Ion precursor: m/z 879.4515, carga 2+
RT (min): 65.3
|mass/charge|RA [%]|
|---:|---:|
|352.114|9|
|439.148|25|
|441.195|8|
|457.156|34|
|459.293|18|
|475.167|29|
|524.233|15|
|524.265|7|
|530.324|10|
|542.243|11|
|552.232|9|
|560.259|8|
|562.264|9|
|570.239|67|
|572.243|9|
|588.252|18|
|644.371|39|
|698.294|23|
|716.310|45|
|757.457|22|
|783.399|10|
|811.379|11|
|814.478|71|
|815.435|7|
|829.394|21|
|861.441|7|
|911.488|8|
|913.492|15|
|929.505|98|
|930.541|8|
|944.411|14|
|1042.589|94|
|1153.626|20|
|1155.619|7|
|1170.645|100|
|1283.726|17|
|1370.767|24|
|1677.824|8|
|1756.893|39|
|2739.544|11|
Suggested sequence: EEESIQLDGLNAAQIK
Confidence in the match: 0.99
Modified residues: none | Chemical formula: C74H124N20O29 | Error: +2.4 ppm | Explained intensity: 79% | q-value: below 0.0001 | Precursor neutral mass: 1756.888 Da
Annotated peaks: 457.16: b4-H2O+ | 459.29: y4+ | 475.17: b4+ | 530.32: y5+ | 560.26: a5+ | 570.24: b5-H2O+ | 588.25: b5+ | 644.37: y6+ | 698.29: b6-H2O+ | 716.31: b6+ | 757.46: y7+ | 811.38: b7-H2O+ | 814.48: y8+ | 829.39: b7+ | 911.49: y9-H2O+ | 929.51: y9+ | 944.41: b8+ | 1042.59: y10+ | 1153.63: y11-NH3+ | 1170.65: y11+ | 1283.73: y12+ | 1370.77: y13+

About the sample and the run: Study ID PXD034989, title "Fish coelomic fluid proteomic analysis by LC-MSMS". Enzymatic digestion was performed using trypsin. Measured on timsTOF Pro.